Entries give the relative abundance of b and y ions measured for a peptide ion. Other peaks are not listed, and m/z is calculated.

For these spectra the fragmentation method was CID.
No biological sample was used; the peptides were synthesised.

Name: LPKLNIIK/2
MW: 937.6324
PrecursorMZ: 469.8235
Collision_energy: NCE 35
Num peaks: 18
147.113 3 y1
211.144 4 b2
226.665 4 b4²⁺
260.197 2 y2
339.239 4 b3
340.229 1 b6²⁺
364.755 32 y6²⁺
373.281 1 y3
396.771 6 b7²⁺
413.281 100 y7²⁺
452.323 25 b4
487.324 3 y4
566.366 1 b5
600.408 12 y5
679.450 7 b6
728.503 16 y6
792.534 11 b7
825.556 10 y7

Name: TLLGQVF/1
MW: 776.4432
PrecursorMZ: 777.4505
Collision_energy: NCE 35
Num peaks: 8
265.155 2 y2
328.223 3 b3
393.213 2 y3
450.235 7 y4
513.303 22 b5
563.319 22 y5
612.372 100 b6
676.403 1 y6

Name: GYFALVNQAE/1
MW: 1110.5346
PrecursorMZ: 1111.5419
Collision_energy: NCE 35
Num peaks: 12
439.198 7 b4
461.199 6 y4
552.282 19 b5
560.267 10 y5
651.350 60 b6
673.352 9 y6
744.389 8 y7
765.393 10 b7
891.457 14 y8
893.452 58 b8
964.489 100 b9
1054.520 5 y9

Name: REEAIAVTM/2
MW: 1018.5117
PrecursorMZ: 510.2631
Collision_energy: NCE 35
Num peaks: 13
150.058 5 y1
251.106 62 y2
335.680 1 b6²⁺
350.174 6 y3
385.214 9 b7²⁺
421.212 14 y4
435.738 54 b8²⁺
486.231 2 b4
534.296 1 y5
599.315 18 b5
670.352 13 b6
769.420 100 b7
870.468 20 b8

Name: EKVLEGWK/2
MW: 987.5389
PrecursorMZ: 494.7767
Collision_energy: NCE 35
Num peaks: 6
357.213 18 b3
390.214 55 y3
430.255 27 y7²⁺
519.256 36 y4
632.340 64 y5
731.409 100 y6

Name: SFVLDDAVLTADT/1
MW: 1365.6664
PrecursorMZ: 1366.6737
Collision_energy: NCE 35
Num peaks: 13
562.287 3 b5
619.330 10 y6
677.314 5 b6
690.367 5 y7
748.351 26 b7
805.394 3 y8
847.420 87 b8
920.421 5 y9
960.504 100 b9
1033.505 21 y10
1061.551 82 b10
1132.573 85 y11
1247.615 100 b12

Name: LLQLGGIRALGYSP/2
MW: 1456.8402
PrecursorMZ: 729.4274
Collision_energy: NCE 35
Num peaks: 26
355.234 3 b3
366.166 2 y3
423.187 6 y4
468.318 5 b4
518.337 1 b10²⁺
525.340 3 b5
536.271 2 y5
546.848 2 b11²⁺
582.361 3 b6
607.309 5 y6
616.343 6 y12²⁺
628.380 21 b12²⁺
671.896 100 b13²⁺
695.445 6 b7
763.410 7 y7
851.546 3 b8
876.494 2 y8
922.583 5 b9
933.515 5 y9
990.537 11 y10
1035.667 39 b10
1092.689 8 b11
1103.621 4 y11
1231.679 1 y12
1255.752 44 b12
1342.784 12 b13

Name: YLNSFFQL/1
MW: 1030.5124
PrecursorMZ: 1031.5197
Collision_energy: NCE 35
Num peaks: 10
391.198 9 b3
407.229 9 y3
478.230 7 b4
554.297 7 y4
625.298 42 b5
641.329 12 y5
755.372 79 y6
772.366 57 b6
868.456 2 y7
900.425 100 b7

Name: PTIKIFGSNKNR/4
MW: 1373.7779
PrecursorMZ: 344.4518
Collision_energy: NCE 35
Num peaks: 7
289.162 20 y2
338.180 20 y6²⁺
392.900 20 y10³⁺
411.714 100 y7²⁺
426.582 100 y11³⁺
468.257 20 y8²⁺
532.304 40 y9²⁺